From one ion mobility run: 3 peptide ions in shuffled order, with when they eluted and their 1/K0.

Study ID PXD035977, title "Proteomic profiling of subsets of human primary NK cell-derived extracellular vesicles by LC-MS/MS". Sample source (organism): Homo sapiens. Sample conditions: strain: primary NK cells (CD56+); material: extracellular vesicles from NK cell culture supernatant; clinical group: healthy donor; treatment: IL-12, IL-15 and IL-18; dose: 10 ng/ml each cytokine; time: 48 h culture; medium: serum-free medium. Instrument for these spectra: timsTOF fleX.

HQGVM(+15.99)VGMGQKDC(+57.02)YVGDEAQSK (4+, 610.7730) RT 9.7 min; 1/K0 = 0.863
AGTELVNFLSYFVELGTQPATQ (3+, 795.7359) RT 65.5 min; 1/K0 = 1.014
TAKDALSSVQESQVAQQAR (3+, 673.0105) RT 16.7 min; 1/K0 = 0.934